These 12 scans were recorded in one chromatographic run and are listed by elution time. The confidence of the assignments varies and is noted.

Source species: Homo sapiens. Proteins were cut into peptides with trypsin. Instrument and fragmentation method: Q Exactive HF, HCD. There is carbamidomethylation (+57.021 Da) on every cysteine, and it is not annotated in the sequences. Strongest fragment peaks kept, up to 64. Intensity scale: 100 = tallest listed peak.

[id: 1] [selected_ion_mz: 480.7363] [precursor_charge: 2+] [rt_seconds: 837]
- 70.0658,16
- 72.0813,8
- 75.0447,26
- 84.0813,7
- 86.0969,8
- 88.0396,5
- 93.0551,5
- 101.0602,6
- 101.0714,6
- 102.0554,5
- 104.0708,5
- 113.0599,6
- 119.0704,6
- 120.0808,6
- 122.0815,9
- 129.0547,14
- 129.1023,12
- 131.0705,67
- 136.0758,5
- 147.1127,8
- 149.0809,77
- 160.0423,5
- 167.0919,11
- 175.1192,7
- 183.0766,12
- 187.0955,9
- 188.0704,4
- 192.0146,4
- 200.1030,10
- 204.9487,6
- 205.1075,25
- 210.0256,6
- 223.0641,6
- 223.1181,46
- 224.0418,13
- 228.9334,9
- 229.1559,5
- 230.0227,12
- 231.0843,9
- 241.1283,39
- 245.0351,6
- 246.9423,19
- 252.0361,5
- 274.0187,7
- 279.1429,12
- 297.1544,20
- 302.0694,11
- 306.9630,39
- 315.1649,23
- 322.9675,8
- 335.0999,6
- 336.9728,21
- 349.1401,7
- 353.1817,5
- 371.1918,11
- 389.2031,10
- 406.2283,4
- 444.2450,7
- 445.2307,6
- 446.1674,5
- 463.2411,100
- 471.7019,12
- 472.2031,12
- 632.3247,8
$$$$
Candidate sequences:
  [Acetyl]-SAQTSPAEK - fairly high, 90%
What each peak is:
immonium P: 70.0658
immonium K-NH3: 84.0813
immonium Q: 101.0714
a1+: 102.0554
y1-H2O+: 129.1023
y1+: 147.1127
b2-H2O+: 183.0766
y4+: 444.2450
y6+: 632.3247

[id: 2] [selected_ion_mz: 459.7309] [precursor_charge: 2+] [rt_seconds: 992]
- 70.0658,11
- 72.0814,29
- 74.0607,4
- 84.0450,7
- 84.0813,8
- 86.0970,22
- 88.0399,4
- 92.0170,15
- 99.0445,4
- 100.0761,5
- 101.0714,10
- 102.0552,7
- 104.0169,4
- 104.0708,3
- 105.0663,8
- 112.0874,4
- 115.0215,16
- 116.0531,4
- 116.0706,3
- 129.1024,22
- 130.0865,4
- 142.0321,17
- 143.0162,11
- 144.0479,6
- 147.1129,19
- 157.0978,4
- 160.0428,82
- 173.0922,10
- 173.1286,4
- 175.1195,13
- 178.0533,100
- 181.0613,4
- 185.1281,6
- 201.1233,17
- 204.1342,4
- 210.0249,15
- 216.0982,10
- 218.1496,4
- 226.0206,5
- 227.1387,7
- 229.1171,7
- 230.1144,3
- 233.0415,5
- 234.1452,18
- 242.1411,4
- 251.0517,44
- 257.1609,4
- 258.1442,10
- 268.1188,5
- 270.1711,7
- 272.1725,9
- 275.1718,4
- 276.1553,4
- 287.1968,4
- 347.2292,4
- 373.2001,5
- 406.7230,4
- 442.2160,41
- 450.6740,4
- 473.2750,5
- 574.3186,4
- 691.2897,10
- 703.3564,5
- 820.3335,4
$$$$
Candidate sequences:
  KVEEEER - low, 45%
What each peak is:
immonium V: 72.0814
immonium E-H2O: 84.0450
immonium K-NH3: 84.0813
immonium E: 102.0552
immonium R-NH3: 112.0874
y1+: 175.1195
y5+: 691.2897

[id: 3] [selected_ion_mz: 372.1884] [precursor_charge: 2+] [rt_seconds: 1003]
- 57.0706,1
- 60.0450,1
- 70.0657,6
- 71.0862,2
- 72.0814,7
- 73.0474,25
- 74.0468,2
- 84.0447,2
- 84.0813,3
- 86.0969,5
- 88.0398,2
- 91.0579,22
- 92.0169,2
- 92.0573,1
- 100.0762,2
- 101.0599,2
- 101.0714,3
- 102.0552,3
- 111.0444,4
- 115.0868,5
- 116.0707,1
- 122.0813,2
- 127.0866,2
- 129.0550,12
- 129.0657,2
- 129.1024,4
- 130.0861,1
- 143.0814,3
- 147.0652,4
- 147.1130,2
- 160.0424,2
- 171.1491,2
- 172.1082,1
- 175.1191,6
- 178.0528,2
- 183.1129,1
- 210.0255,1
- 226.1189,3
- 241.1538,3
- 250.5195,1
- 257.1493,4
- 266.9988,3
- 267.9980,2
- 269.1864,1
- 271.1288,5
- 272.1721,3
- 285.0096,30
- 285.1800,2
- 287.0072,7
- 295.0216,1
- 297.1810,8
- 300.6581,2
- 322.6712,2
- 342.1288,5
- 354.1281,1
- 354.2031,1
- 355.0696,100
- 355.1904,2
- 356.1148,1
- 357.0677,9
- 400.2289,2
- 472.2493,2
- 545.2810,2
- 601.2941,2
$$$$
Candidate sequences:
  AAEAEPR - fairly high, 90%
What each peak is:
immonium P: 70.0657
immonium E-H2O: 84.0447
immonium E: 102.0552
a2+: 115.0868
b2+: 143.0814
y1+: 175.1191
y2+: 272.1721
y4+: 472.2493
y5+: 601.2941

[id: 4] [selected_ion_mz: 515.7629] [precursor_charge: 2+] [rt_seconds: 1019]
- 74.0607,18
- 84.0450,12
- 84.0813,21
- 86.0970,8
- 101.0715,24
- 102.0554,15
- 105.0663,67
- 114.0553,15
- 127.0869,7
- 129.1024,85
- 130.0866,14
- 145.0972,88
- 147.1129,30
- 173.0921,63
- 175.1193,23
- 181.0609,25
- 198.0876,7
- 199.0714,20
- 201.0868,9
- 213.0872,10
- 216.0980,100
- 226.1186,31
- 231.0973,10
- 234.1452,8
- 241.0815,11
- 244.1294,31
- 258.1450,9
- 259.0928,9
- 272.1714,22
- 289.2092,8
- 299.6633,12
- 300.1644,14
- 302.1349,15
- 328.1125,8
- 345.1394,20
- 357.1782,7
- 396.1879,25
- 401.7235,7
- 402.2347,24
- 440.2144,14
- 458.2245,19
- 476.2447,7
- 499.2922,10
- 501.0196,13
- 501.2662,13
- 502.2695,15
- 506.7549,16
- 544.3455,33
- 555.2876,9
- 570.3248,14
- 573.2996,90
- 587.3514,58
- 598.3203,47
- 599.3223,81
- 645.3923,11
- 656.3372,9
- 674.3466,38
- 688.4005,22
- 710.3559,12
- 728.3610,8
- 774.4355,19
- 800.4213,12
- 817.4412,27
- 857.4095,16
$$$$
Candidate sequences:
  [Acetyl]-ADKTPGGSQK - high, 99%
What each peak is:
immonium T: 74.0607
immonium Q-NH3: 84.0450
immonium K-NH3: 84.0813
immonium Q: 101.0715
b1+: 114.0553
y1-H2O+: 129.1024
y1-NH3+: 130.0866
y1+: 147.1129
a2+: 201.0868
y2-NH3+: 258.1450
b3+: 357.1782
y8++: 401.7235
b4-H2O+: 440.2144
b4+: 458.2245
y5+: 476.2447
precursor-H2O++: 506.7549
y6+: 573.2996
y7-H2O+: 656.3372
y7+: 674.3466

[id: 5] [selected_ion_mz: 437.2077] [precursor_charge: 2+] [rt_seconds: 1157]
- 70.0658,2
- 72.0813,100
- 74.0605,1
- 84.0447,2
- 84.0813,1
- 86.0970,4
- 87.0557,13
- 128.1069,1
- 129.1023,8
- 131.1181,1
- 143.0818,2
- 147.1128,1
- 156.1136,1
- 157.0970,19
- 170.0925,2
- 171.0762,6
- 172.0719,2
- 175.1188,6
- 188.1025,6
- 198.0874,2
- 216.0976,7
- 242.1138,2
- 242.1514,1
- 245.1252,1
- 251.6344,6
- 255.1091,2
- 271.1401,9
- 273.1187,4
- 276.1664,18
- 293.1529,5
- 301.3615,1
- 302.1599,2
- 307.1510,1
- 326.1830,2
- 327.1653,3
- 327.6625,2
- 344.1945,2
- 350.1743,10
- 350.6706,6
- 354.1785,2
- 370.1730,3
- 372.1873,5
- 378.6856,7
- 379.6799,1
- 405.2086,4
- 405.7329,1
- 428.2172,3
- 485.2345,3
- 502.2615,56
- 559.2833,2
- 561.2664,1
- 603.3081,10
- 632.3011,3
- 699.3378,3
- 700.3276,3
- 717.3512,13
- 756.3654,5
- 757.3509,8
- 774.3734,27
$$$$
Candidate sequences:
  [Acetyl]-GAAAAEADR - high, 99%
What each peak is:
immonium E-H2O: 84.0447
a2+: 143.0818
b2+: 171.0762
y1+: 175.1188
b3+: 242.1138
y2-NH3+: 273.1187
y8-H2O++: 378.6856
y5+: 561.2664
y6+: 632.3011
y8-H2O+: 756.3654
y8-NH3+: 757.3509
y8+: 774.3734

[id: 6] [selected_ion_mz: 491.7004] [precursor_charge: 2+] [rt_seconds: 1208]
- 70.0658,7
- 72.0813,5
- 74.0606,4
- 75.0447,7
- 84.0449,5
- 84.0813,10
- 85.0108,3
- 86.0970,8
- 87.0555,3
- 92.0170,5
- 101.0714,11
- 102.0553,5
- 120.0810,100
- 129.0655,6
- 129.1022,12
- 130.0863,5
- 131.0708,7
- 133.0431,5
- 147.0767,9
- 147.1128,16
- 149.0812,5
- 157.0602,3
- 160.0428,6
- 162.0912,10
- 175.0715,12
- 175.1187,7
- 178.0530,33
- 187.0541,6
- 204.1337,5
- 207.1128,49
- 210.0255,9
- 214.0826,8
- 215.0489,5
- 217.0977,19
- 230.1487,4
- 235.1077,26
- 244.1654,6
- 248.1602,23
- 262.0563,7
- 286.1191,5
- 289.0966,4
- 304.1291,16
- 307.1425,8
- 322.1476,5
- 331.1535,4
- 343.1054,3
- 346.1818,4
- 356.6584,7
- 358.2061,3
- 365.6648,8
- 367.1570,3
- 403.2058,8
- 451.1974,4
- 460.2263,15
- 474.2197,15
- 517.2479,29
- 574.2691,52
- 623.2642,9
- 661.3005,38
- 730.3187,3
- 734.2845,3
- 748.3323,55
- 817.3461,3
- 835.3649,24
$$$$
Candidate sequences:
  CAQGCVCK - fairly high, 90%
What each peak is:
immonium V: 72.0813
immonium Q-NH3: 84.0449
immonium K-NH3: 84.0813
immonium Q: 101.0714
y1-H2O+: 129.1022
y1-NH3+: 130.0863
a1+: 133.0431
y1+: 147.1128
y2+: 307.1425
b3-NH3+: 343.1054
y5+: 623.2642
y6-NH3+: 734.2845
Probably co-isolated: FSSSGGGGGGGR [z=2] - y1+ 175.1187, b2+ 235.1077, y4+ 346.1818, y5+ 403.2058, y6+ 460.2263, y7+ 517.2479, y8+ 574.2691, y9+ 661.3005, y10+ 748.3323, y11+ 835.3649

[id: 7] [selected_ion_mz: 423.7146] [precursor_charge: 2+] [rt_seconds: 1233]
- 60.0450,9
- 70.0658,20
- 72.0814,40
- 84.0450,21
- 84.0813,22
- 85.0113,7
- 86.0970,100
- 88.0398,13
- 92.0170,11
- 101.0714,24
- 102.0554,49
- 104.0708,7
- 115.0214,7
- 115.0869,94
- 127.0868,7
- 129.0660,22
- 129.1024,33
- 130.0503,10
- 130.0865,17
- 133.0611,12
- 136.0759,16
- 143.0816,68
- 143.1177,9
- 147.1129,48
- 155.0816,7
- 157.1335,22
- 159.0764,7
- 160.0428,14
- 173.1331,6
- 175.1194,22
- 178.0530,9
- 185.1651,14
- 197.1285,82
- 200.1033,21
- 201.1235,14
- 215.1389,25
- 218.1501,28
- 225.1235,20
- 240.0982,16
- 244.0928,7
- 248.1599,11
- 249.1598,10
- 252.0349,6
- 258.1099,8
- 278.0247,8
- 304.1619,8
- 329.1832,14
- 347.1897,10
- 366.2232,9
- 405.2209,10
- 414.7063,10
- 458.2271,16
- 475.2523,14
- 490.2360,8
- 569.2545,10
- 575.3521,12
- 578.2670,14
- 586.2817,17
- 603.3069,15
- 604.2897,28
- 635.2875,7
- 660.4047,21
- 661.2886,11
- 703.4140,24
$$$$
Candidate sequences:
  ELEQEAK - high, 99%
What each peak is:
immonium E-H2O: 84.0450
immonium K-NH3: 84.0813
immonium L/I: 86.0970
immonium Q: 101.0714
a1+: 102.0554
y1-H2O+: 129.1024
y1-NH3+: 130.0865
y1+: 147.1129
y2-NH3+: 201.1235
a2+: 215.1389
y2+: 218.1501
b2-H2O+: 225.1235
y3-H2O+: 329.1832
y3+: 347.1897
precursor-H2O++: 414.7063
y4-NH3+: 458.2271
y4+: 475.2523
y5-H2O+: 586.2817
y5+: 604.2897

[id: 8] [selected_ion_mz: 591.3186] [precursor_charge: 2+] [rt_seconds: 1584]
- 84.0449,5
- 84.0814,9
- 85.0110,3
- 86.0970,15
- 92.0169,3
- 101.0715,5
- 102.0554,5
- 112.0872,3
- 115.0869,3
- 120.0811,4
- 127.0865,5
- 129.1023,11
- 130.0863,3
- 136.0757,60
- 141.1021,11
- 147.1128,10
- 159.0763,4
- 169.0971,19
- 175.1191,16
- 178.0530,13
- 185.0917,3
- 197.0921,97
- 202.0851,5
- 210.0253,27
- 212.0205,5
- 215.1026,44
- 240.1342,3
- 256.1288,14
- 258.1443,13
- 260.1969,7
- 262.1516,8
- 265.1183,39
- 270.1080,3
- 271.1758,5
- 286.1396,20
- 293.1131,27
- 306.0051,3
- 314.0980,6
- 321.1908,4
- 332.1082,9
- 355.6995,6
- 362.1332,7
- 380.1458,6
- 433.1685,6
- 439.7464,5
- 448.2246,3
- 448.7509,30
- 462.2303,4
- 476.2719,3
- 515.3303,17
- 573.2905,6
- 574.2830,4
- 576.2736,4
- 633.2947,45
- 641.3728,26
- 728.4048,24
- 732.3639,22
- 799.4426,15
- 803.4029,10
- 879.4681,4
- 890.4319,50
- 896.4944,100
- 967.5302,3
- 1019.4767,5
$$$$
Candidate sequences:
  [Acetyl]-TAAPASPQQIR - high, 99%
What each peak is:
immonium Q-NH3: 84.0449
immonium L/I: 86.0970
immonium Q: 101.0715
immonium R-NH3: 112.0872
int AP-CO: 141.1021
int AS: 159.0763
int AP: 169.0971
y1+: 175.1191
int SP: 185.0917
b2-H2O+: 197.0921
b2+: 215.1026
int AAP: 240.1342
int PAS: 256.1288
a3+: 258.1443
y2-NH3+: 271.1758
b3+: 286.1396
y5++: 321.1908
y6-H2O++: 355.6995
y8-H2O++: 439.7464
y8++: 448.7509
y5+: 641.3728
y6+: 728.4048
y7+: 799.4426
y8-NH3+: 879.4681
y8+: 896.4944
y9+: 967.5302

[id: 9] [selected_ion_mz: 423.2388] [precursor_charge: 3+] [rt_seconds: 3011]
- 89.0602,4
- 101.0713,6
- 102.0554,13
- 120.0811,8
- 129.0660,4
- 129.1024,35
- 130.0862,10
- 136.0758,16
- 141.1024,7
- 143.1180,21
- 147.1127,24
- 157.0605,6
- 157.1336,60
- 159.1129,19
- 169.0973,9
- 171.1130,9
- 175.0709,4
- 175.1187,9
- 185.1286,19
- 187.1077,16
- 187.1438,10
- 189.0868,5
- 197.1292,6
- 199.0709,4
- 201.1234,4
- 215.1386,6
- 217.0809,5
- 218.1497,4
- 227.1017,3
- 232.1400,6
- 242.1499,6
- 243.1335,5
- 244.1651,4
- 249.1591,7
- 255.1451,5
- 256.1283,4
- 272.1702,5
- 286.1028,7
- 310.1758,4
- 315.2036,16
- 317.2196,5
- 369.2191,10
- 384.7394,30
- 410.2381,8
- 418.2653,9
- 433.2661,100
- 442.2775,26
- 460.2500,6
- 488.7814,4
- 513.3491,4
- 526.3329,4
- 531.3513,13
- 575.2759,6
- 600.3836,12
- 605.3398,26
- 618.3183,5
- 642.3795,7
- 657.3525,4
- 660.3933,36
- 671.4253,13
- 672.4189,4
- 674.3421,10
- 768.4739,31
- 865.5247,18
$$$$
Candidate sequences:
  VSSEPPASIRPK - high, 99%
What each peak is:
immonium E: 102.0554
y1-H2O+: 129.1024
y1-NH3+: 130.0862
y1+: 147.1127
a2+: 159.1129
b2-H2O+: 169.0973
b2+: 187.1077
y2+: 244.1651
b3-H2O+: 256.1283
y7++: 384.7394
y8++: 433.2661
y9-H2O++: 488.7814
y4+: 513.3491
y5+: 600.3836
y6+: 671.4253
y7+: 768.4739
y8+: 865.5247
Probably co-isolated: ALELTGLK [z=2] - b2+ 185.1286, y3+ 317.2196, y4+ 418.2653, y5+ 531.3513, y6+ 660.3933

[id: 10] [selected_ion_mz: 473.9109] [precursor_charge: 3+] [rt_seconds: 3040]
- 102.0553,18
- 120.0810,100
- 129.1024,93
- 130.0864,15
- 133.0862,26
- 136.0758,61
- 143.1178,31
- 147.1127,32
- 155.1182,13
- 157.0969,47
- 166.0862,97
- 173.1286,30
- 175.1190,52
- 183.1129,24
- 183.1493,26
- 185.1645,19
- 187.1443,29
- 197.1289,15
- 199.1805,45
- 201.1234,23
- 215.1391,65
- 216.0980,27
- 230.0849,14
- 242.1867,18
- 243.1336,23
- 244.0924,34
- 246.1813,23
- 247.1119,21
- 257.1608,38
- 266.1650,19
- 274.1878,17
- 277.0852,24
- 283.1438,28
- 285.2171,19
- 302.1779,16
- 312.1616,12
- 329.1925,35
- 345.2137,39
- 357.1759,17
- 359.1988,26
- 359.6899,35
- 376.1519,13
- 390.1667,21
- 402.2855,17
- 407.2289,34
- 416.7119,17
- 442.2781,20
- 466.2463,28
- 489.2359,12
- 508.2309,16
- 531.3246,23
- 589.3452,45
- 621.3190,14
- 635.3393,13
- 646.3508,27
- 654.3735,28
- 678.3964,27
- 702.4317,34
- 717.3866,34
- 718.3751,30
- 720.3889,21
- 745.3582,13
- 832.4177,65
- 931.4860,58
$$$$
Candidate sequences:
  VM[Oxidation]EIVDADEKVR - high, 99%
What each peak is:
immonium E: 102.0553
y1+: 175.1190
b2-CH4SO+: 183.1129
b2+: 247.1119
y2-NH3+: 257.1608
y4++: 266.1650
y2+: 274.1878
y6++: 359.1988
b3+: 376.1519
int M[Oxidation]EI: 390.1667
y3+: 402.2855
y7++: 416.7119
y8++: 466.2463
b4+: 489.2359
y4+: 531.3246
y5+: 646.3508
y6+: 717.3866
y7+: 832.4177
y8+: 931.4860

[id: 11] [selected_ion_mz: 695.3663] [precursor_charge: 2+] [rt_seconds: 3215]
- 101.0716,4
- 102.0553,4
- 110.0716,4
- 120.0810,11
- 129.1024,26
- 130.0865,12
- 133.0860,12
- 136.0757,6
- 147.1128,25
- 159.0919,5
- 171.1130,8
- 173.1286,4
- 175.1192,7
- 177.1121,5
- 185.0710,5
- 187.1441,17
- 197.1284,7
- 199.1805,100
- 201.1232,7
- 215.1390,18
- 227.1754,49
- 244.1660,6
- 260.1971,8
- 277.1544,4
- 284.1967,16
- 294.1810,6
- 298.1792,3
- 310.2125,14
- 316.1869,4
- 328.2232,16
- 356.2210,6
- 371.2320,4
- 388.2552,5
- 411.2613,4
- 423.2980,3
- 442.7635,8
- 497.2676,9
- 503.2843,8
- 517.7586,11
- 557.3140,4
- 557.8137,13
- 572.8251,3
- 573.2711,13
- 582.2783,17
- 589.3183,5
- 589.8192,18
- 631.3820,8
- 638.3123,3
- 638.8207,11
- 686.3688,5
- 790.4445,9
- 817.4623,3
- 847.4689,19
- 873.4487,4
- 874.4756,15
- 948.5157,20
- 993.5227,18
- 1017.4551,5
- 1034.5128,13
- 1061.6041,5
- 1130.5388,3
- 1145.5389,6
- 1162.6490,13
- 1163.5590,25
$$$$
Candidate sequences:
  LIECGWKDQLK - high, 99%
What each peak is:
immonium Q: 101.0716
immonium E: 102.0553
y1-H2O+: 129.1024
y1-NH3+: 130.0865
y1+: 147.1128
immonium W: 159.0919
a2+: 199.1805
b2+: 227.1754
y2+: 260.1971
y5++: 316.1869
a3+: 328.2232
b3+: 356.2210
y3-NH3+: 371.2320
y3+: 388.2552
y4+: 503.2843
y8++: 517.7586
b5+: 573.2711
y9++: 582.2783
y5+: 631.3820
y10++: 638.8207
precursor-H2O++: 686.3688
y6+: 817.4623
y7+: 874.4756
y8+: 1034.5128
b9+: 1130.5388
y9-H2O+: 1145.5389
y9+: 1163.5590
Probably co-isolated: IITLTGPTNAIFK [z=2] - y2+ 294.1810, y7+ 790.4445, y8+ 847.4689, y9+ 948.5157, y10+ 1061.6041, y11+ 1162.6490

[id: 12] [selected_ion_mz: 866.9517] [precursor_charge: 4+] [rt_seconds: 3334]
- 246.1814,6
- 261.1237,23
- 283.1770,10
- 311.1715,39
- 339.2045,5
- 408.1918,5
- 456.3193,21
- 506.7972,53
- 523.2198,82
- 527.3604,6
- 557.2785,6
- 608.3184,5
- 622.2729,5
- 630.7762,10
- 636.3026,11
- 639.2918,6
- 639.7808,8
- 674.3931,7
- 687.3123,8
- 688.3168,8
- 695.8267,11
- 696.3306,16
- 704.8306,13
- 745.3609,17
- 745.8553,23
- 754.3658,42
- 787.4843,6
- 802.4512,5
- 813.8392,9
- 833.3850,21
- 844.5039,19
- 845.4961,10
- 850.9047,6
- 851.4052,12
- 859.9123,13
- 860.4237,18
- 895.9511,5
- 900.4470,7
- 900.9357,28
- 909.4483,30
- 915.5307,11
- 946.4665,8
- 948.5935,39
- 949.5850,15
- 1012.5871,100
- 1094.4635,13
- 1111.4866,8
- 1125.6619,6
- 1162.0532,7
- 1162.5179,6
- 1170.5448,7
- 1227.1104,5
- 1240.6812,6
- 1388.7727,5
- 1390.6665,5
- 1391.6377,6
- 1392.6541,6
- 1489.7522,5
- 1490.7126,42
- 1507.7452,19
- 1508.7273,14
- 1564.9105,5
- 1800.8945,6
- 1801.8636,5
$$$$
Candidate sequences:
  QGPPHINHDDPSLVPNVPYFDLPAGLM[Oxidation]APLVK - fairly high, 90%
What each peak is:
y2+: 246.1814
int PY: 261.1237
int VPN: 311.1715
int LPAG: 339.2045
int PYF: 408.1918
y4+: 456.3193
y10++: 506.7972
int PYFD: 523.2198
y5+: 527.3604
int PAGLM[Oxidation]A: 557.2785
int PYFDL: 636.3026
b12-H2O++: 639.2918
b12-NH3++: 639.7808
y6+: 674.3931
b13-H2O++: 695.8267
b13-NH3++: 696.3306
b13++: 704.8306
b14-H2O++: 745.3609
b14-NH3++: 745.8553
b14++: 754.3658
y7+: 787.4843
y8+: 844.5039
b16-H2O++: 850.9047
b16-NH3++: 851.4052
b16++: 859.9123
b17-H2O++: 900.4470
b17-NH3++: 900.9357
b17++: 909.4483
y9+: 915.5307
y10-CH4SO+: 948.5935
y10+: 1012.5871
b10-NH3+: 1094.4635
b10+: 1111.4866
y11+: 1125.6619
b21-NH3++: 1162.0532
b21++: 1170.5448
b22++: 1227.1104
y12+: 1240.6812
b13-H2O+: 1390.6665
b13-NH3+: 1391.6377
b14-NH3+: 1490.7126
b14+: 1507.7452
b17-NH3+: 1800.8945